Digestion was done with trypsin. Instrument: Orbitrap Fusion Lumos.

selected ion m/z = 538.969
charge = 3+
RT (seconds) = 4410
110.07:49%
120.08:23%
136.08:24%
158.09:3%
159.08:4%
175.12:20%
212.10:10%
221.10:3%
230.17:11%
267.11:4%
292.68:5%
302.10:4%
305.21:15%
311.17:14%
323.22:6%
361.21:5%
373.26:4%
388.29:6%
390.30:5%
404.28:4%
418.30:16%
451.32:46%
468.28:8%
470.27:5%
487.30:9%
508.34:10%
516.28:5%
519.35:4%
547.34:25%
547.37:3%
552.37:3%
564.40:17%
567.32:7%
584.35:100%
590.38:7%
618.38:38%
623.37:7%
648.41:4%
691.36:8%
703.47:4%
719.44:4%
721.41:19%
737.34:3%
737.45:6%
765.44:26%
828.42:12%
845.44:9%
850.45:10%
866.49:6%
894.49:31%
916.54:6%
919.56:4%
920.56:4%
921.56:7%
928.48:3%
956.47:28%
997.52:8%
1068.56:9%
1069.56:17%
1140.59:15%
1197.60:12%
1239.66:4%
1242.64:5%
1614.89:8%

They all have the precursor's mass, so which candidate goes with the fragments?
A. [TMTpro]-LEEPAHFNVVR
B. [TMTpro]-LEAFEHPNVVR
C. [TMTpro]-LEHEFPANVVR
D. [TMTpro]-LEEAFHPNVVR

The answer is [TMTpro]-LEAFEHPNVVR, option B.

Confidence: firm
Peaks accounted for:
  175.12 y1 +R
  373.26 y3 +VV
  487.30 y4 +N
  584.35 y5 +P
  292.68 y5(2+)
  721.41 y6 +H
  361.21 y6(2+)
  850.45 y7 +E
  997.52 y8 +F
  1068.56 y9 +A
  1197.60 y10 +E
  418.30 b1 +[TMTpro]-L
  547.34 b2 +E
  618.38 b3 +A
  765.44 b4 +F
  894.49 b5 +E
  516.28 b6(2+) +H
  1242.64 b8 +PN
  158.09 y1-NH3
  470.27 y4-NH3
  567.32 y5-NH3
  390.30 a1
  519.35 a2
  590.38 a3
  737.45 a4
  866.49 a5
  1614.89 prec
  212.10 internal PN
  267.11 internal EH
  311.17 internal PNV
  110.07 immonium H
  120.08 immonium F
  305.21 tag ion